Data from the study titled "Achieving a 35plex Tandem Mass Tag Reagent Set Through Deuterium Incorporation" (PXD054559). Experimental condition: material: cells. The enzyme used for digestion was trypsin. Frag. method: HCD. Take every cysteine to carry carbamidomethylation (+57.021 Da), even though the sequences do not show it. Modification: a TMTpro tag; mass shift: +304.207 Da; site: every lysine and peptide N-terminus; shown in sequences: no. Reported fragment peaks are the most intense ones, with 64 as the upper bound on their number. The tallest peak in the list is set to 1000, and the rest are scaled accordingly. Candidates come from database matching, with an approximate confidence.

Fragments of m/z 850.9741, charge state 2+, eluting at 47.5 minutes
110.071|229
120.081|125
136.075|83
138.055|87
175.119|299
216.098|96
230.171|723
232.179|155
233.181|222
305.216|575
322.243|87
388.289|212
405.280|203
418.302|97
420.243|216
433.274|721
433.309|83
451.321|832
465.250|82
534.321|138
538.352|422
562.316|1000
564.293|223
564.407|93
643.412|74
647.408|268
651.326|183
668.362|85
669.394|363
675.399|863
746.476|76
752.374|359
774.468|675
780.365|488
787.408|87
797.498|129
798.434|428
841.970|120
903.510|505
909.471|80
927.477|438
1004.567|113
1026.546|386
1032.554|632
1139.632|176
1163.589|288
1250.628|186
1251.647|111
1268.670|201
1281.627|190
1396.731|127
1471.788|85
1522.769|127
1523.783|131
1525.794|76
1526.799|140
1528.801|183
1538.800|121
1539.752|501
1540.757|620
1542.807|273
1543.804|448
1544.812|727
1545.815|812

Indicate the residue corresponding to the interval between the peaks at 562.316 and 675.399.
Difference 113.083, in line with leucine or isoleucine (L/I) (residue mass 113.084).

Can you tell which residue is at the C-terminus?
K = lysine.

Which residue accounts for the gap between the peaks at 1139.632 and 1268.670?
The gap comes to 129.038. The residue that fits is glutamate (E), residue mass 129.043.

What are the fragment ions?
y1 +K 451.321 | y2 +S 538.352 | y3 +M 669.394 | y4 +E 798.434 | y5 +E 927.477 | y6 +V 1026.546 | y7 +I 1139.632 | y8 +E 1268.670 | b1 +Q 433.274 | b2 +E 562.316 | b3 +I 675.399 | b4 +V 774.468 | b5 +E 903.510 | b6 +E 1032.554 | b7 +M 1163.589 | b8 +S 1250.628 | y1-H2O 433.309 | y5-H2O 909.471 | y8-NH3 1251.647 | a1 405.280 | a2 534.321 | a3 647.408 | a4 746.476 | parent-H2O^2+ 841.970 | intact tag 305.216

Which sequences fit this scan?
QEIVEEMSK
How sure: very strong